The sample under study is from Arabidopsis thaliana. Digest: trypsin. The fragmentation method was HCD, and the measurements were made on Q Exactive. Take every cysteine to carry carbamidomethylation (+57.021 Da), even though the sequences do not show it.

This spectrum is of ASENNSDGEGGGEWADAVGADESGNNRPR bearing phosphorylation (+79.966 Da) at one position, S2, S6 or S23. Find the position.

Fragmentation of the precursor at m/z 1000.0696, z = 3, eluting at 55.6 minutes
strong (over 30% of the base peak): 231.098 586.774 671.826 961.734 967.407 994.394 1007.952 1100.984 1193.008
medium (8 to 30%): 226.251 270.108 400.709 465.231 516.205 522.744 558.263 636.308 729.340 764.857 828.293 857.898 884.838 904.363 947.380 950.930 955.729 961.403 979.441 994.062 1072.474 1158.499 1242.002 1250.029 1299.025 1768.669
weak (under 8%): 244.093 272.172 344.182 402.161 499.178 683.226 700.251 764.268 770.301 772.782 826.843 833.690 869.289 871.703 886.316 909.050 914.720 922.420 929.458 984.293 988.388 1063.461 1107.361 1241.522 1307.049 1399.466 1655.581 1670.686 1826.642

Judged by b5 at 516.205, y24^2 at 1242.002 and y25^2 at 1299.025, the fit is to S6 and not to S2. The ion evidence from y11^2 at 586.774, y20^2 at 1007.952 and y22^2 at 1100.984 matches a modified S6 and not a modification on S23. The site is S6, that is, ASENNS[Phospho]DGEGGGEWADAVGADESGNNRPR.

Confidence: 99%
Fragment ions:
internal EN: 244.093
b3-H2O: 270.108
y2: 272.172
y7^2: 400.709
b4: 402.161
y8^2: 465.231
b5-NH3: 499.178
b5: 516.205
y9^2: 522.744
y10^2: 558.263
y11^2: 586.774
y12^2: 636.308
y13^2: 671.826
b7-H3PO4: 700.251
y14^2: 729.340
y15^2: 764.857
y16^2: 857.898
b9-H3PO4: 886.316
y26^3: 904.363
y17^2: 922.420
y8: 929.458
y27^3: 947.380
y18^2: 950.930
precursor-H3PO4^3: 967.407
y19^2: 979.441
b9: 984.293
precursor-H2O^3: 994.062
precursor-NH3^3: 994.394
y20^2: 1007.952
y21-H2O^2: 1063.461
y21^2: 1072.474
y22^2: 1100.984
y23^2: 1158.499
y24-H3PO4^2: 1193.008
y24^2: 1242.002
y25-H3PO4^2: 1250.029
y25^2: 1299.025
y26-H3PO4^2: 1307.049
b18: 1826.642